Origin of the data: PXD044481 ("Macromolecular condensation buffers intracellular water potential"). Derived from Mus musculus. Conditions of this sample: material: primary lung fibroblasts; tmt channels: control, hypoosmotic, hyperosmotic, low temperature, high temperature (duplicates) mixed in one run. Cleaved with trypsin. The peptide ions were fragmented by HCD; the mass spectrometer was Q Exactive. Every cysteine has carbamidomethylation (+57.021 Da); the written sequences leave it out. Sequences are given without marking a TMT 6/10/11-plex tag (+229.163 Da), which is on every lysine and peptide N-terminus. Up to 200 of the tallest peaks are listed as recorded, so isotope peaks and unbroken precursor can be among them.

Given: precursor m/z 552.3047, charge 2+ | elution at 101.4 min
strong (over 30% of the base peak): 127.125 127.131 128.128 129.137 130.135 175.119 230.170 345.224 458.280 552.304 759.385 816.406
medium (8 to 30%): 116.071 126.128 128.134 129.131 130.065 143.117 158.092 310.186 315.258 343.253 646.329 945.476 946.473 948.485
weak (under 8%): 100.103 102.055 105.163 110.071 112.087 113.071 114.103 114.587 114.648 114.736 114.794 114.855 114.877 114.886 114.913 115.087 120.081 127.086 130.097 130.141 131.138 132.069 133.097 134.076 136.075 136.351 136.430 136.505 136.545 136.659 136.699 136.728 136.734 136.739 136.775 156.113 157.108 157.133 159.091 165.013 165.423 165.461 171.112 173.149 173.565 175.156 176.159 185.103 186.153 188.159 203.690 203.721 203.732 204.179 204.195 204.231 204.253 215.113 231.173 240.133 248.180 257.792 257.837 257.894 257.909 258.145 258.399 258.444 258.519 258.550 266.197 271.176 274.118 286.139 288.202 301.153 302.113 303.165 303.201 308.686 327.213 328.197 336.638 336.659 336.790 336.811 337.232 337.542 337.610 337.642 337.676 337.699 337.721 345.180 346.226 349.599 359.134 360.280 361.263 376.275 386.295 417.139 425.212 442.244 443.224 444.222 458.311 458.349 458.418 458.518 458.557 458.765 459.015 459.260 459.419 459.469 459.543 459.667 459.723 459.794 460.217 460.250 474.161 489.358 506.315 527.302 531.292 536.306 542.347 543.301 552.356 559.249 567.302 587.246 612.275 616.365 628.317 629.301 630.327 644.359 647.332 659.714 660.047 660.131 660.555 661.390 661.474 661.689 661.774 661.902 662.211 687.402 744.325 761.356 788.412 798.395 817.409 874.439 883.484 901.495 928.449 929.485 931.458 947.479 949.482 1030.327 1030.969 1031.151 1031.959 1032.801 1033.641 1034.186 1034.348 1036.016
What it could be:
1. LDWDGIR (99%)
Chemical formula: C47[13C]4H79N12[15N]O14
Calculated monoisotopic mass: 1102.5974 Da
Error: -2.3 ppm
Share of listed intensity explained: 78%
Bond coverage: 6 of 6
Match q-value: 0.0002
Protein match: Lysophosphatidylcholine acyltransferase 2 (Lpcat2, Q8BYI6)
Protein's organism: Mus musculus
Precursor neutral mass: 1102.595 Da
Residues whose order the peaks leave open: none
Identified fragments: 345.22 y(3); 129.14 tag reporter; 130.14 tag reporter; 175.12 y(1); 552.30 prec^2+; 458.28 b(2); 759.39 b(4); 230.17 cleaved tag; 128.13 tag reporter; 127.13 tag reporter; 816.41 b(5); 127.13 tag reporter; 646.33 y(5); 126.13 tag reporter; 129.13 tag reporter; 128.13 tag reporter; 158.09 y(1)-17; 143.12 GI-28 internal; 343.25 b(1); 315.26 a(1); 761.36 y(6); 171.11 GI internal; 644.36 b(3); 112.09 imm R-17; 328.20 y(3)-17; 159.09 imm W; 130.14 tag reporter; 901.50 a(6); 131.14 tag reporter; 443.22 y(4)-17; 302.11 DW internal; 616.37 a(3); 271.18 y(2)-17; 460.25 y(4); 359.13 WDG internal; 474.16 DWDG internal; 288.20 y(2); 417.14 DWD internal; 629.30 y(5)-17; 744.33 y(6)-17; 274.12 DW-28 internal; 929.49 b(6); 543.30 prec-18^2+; 788.41 a(5); 346.23 y(3) isotope; 157.11 y(1)-18; 286.14 DGI internal; 231.17 cleaved tag isotope; 798.40 b(5)-18; 817.41 b(5) isotope; 327.21 y(3)-18; 442.24 y(4)-18; 647.33 y(5) isotope; 628.32 y(5)-18